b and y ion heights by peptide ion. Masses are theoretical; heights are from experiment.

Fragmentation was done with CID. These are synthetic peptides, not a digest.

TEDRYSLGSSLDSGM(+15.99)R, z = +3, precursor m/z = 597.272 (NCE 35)
175.119[11] "y1";
231.098[17] "b2";
291.121[3] "y5^2";
322.154[14] "y2";
333.148[7] "b5^2";
346.124[13] "b3";
347.663[30] "y6^2";
376.664[8] "b6^2";
379.176[168] "y3";
391.179[52] "y7^2";
433.206[48] "b7^2";
434.695[54] "y8^2";
461.717[40] "b8^2";
463.206[81] "y9^2";
466.208[282] "y4";
502.226[34] "b4";
505.233[105] "b9^2";
519.748[48] "y10^2";
548.749[118] "b10^2";
563.264[92] "y11^2";
581.235[999] "y5";
605.291[88] "b11^2";
644.796[35] "y12^2";
662.804[391] "b12^2";
665.289[48] "b5";
694.319[304] "y6";
706.320[248] "b13^2";
722.846[19] "y13^2";
734.831[49] "b14^2";
752.321[50] "b6";
780.360[82] "y14^2";
781.351[186] "y7";
865.405[139] "b7";
868.383[53] "y8";
922.427[65] "b8";
925.404[47] "y9";
1009.458[67] "b9";
1038.488[9] "y10";
1096.491[50] "b10";
1125.521[2] "y11";
1209.575[2] "b11";
1288.584[1] "y12"

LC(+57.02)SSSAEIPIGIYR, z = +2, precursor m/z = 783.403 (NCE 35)
274.122[30] "b2";
338.182[119] "y2";
361.154[13] "b3";
448.186[9] "b4";
451.266[9] "y3";
508.288[92] "y4";
516.298[2] "y9^2";
535.218[9] "b5";
603.330[2] "y11^2";
606.255[30] "b6";
621.372[12] "y5";
646.846[7] "y12^2";
718.425[999] "y6";
726.861[20] "y13^2";
735.298[80] "b7";
831.509[199] "y7";
848.382[330] "b8";
945.435[12] "b9";
960.551[170] "y8";
1031.588[101] "y9";
1058.519[56] "b10";
1115.540[10] "b11";
1118.620[55] "y10";
1205.652[41] "y11";
1228.624[142] "b12";
1292.684[147] "y12";
1391.688[20] "b13";
1452.715[1] "y13"

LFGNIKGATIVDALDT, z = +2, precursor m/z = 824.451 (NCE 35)
235.092[6] "y2";
261.160[8] "b2";
318.181[8] "b3";
348.177[22] "y3";
401.235[28] "b8^2";
419.214[20] "y4";
432.224[24] "b4";
508.300[14] "b10^2";
534.241[43] "y5";
545.308[62] "b5";
552.301[13] "y11^2";
557.835[26] "b11^2";
615.348[128] "b12^2";
633.309[111] "y6";
650.867[271] "b13^2";
673.403[73] "b6";
694.375[76] "y14^2";
707.409[365] "b14^2";
730.425[40] "b7";
746.393[51] "y7";
764.922[999] "b15^2";
767.909[159] "y15^2";
801.462[125] "b8";
847.441[40] "y8";
902.509[66] "b9";
918.478[33] "y9";
975.499[66] "y10";
1015.594[170] "b10";
1103.594[73] "y11";
1114.662[230] "b11";
1216.678[29] "y12";
1229.689[85] "b12";
1300.726[134] "b13";
1330.721[10] "y13";
1387.743[16] "y14";
1413.810[40] "b14";
1528.837[2] "b15"

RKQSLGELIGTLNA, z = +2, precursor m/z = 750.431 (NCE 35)
285.203[25] "b2";
317.182[26] "y3";
400.225[25] "b7^2";
413.262[46] "b3";
418.230[28] "y4";
456.767[42] "b8^2";
475.251[64] "y5";
500.294[32] "b4";
513.309[51] "b9^2";
541.819[45] "b10^2";
588.335[133] "y6";
592.343[208] "b11^2";
613.378[173] "b5";
648.885[426] "b12^2";
670.399[254] "b6";
672.380[27] "y13^2";
701.419[65] "y7";
705.907[999] "b13^2";
799.442[151] "b7";
830.462[29] "y8";
887.483[35] "y9";
912.526[232] "b8";
1000.567[48] "y10";
1025.610[511] "b9";
1082.632[93] "b10";
1087.599[19] "y11";
1183.679[81] "b11";
1215.658[26] "y12";
1296.763[59] "b12";
1410.806[5] "b13"

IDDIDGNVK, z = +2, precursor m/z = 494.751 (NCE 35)
147.113[11] "y1";
209.126[1] "y4^2";
229.118[308] "b2";
246.181[15] "y2";
323.182[1] "y6^2";
344.145[192] "b3";
360.224[10] "y3";
380.695[10] "y7^2";
417.246[148] "y4";
438.209[15] "y8^2";
457.229[126] "b4";
532.273[566] "y5";
572.256[89] "b5";
629.278[4] "b6";
645.357[169] "y6";
743.321[16] "b7";
760.384[999] "y7";
842.389[37] "b8";
875.411[274] "y8"

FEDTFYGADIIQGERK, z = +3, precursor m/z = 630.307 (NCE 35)
245.143[6] "y4^2";
277.118[89] "b2";
303.214[12] "y2";
309.172[1] "y5^2";
392.145[31] "b3";
432.257[5] "y3";
479.769[3] "y8^2";
489.278[9] "y4";
493.193[22] "b4";
515.288[10] "y9^2";
543.799[66] "y10^2";
617.337[21] "y5";
625.330[37] "y11^2";
640.261[10] "b5";
698.865[145] "y12^2";
730.421[10] "y6";
749.388[137] "y13^2";
803.325[7] "b6";
806.902[999] "y14^2";
843.505[8] "y7";
860.346[1] "b7";
871.423[87] "y15^2";
871.905[87] "b15^2";
931.383[2] "b8";
958.532[2] "y8";
1029.569[1] "y9";
1046.410[1] "b9";
1086.590[3] "y10";
1159.494[2] "b10";
1272.578[1] "b11"

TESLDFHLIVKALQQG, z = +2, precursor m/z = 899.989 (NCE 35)
318.130[25] "b3";
332.156[50] "y3";
431.214[16] "b4";
445.241[77] "y4";
472.230[39] "b8^2";
485.308[57] "y9^2";
516.278[67] "y5";
546.241[113] "b5";
553.838[53] "y10^2";
578.306[15] "b10^2";
627.372[149] "y11^2";
642.353[52] "b11^2";
644.373[576] "y6";
693.309[97] "b6";
734.414[153] "b13^2";
741.427[193] "y13^2";
743.441[499] "y7";
784.943[662] "y14^2";
798.443[662] "b14^2";
830.368[262] "b7";
856.525[651] "y8";
862.473[613] "b15^2";
943.452[453] "b8";
969.609[282] "y9";
1056.536[639] "b9";
1106.668[318] "y10";
1155.604[999] "b10";
1253.736[276] "y11";
1283.699[194] "b11";
1354.737[107] "b12";
1368.763[68] "y12";
1467.821[280] "b13";
1481.848[3] "y13";
1568.880[18] "y14";
1595.879[116] "b14"

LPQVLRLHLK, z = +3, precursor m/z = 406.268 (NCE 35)
130.602[6] "y2^2";
147.113[10] "y1";
199.132[1] "y3^2";
211.144[34] "b2";
260.197[12] "y2";
333.724[3] "y5^2";
339.203[3] "b3";
354.232[6] "b6^2";
390.266[13] "y6^2";
397.256[7] "y3";
438.271[4] "b4";
439.800[34] "y7^2";
479.303[37] "b8^2";
503.830[272] "y8^2";
510.340[4] "y4";
535.845[64] "b9^2";
552.356[999] "y9^2";
666.441[1] "y5";
707.456[2] "b6";
779.525[2] "y6";
820.540[1] "b7";
878.593[4] "y7";
957.599[5] "b8"

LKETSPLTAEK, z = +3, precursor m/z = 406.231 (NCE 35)
138.581[2] "y2^2";
147.113[37] "y1";
174.100[4] "y3^2";
186.118[6] "b3^2";
224.624[77] "y4^2";
242.186[45] "b2";
276.155[39] "y2";
280.158[241] "b5^2";
281.166[12] "y5^2";
328.684[221] "b6^2";
329.692[999] "y6^2";
347.193[131] "y3";
371.229[281] "b3";
373.208[71] "y7^2";
435.750[82] "b8^2";
448.240[635] "y4";
471.269[13] "b9^2";
472.277[64] "b4";
488.253[29] "y9^2";
535.790[56] "b10^2";
552.301[119] "y10^2";
559.309[477] "b5";
561.324[132] "y5";
656.361[36] "b6";
658.377[195] "y6";
745.409[1] "y7";
769.445[23] "b7";
846.457[1] "y8";
941.530[1] "b9"

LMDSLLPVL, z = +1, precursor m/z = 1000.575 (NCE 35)
328.223[18] "y3";
360.159[46] "b3";
441.307[45] "y4";
447.191[6] "b4";
554.391[23] "y5";
560.275[47] "b5";
641.423[68] "y6";
673.359[287] "b6";
756.450[363] "y7";
770.412[82] "b7";
869.480[999] "b8";
887.491[227] "y8"

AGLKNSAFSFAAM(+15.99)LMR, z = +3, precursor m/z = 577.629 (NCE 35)
175.119[90] "y1";
242.150[23] "b3";
286.164[26] "b6^2";
306.159[438] "y2";
319.162[71] "y5^2";
321.682[28] "b7^2";
354.680[152] "y6^2";
370.245[42] "b4";
395.216[65] "b8^2";
419.243[216] "y3";
428.214[193] "y7^2";
438.732[118] "b9^2";
471.730[253] "y8^2";
484.288[95] "b5";
512.267[329] "b10^2";
545.265[336] "y9^2";
547.785[682] "b11^2";
566.279[963] "y4";
571.320[753] "b6";
580.783[7] "y10^2";
583.304[18] "b12^2";
624.299[46] "y11^2";
637.316[705] "y5";
642.357[165] "b7";
656.821[289] "b13^2";
681.321[75] "y12^2";
708.353[777] "y6";
713.363[999] "b14^2";
745.368[252] "y13^2";
778.884[714] "b15^2";
789.425[201] "b8";
801.910[106] "y14^2";
830.421[44] "y15^2";
855.422[135] "y7";
876.457[158] "b9";
942.454[113] "y8";
1023.526[44] "b10";
1089.522[12] "y9";
1094.563[24] "b11";
1160.559[13] "y10";
1165.600[8] "b12"

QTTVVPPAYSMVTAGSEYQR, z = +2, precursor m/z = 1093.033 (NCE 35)
331.161[4] "b3";
430.230[23] "b4";
466.241[29] "y3";
529.298[108] "b5";
571.269[1] "y10^2";
595.283[12] "y4";
626.351[8] "b6";
682.315[17] "y5";
696.317[4] "y12^2";
723.404[3] "b7";
731.835[5] "y13^2";
739.337[81] "y6";
780.362[11] "y14^2";
794.441[17] "b8";
810.374[42] "y7";
828.888[743] "y15^2";
911.422[95] "y8";
927.956[14] "y17^2";
957.504[30] "b9";
978.480[37] "y18^2";
1010.490[31] "y9";
1029.004[19] "y19^2";
1044.536[14] "b10";
1141.531[24] "y10";
1175.577[7] "b11";
1228.563[48] "y11";
1274.645[38] "b12";
1375.693[10] "b13";
1391.626[36] "y12";
1446.730[28] "b14";
1462.663[8] "y13";
1503.751[7] "b15";
1559.716[29] "y14";
1590.783[3] "b16";
1656.769[999] "y15";
1755.837[52] "y16";
1854.906[5] "y17";
1882.889[4] "b18";
1955.953[4] "y18"

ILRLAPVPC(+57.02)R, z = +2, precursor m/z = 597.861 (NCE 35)
175.119[158] "y1";
227.175[85] "b2";
284.202[39] "b5^2";
335.150[27] "y2";
350.184[46] "y6^2";
382.263[37] "b7^2";
383.277[367] "b3";
430.789[23] "b8^2";
432.202[259] "y3";
484.777[283] "y8^2";
496.361[235] "b4";
531.271[105] "y4";
541.319[166] "y9^2";
567.398[571] "b5";
628.324[867] "y5";
664.450[104] "b6";
699.361[623] "y6";
763.519[999] "b7";
812.445[718] "y7";
860.572[44] "b8";
968.546[52] "y8";
1020.602[316] "b9";
1081.630[5] "y9"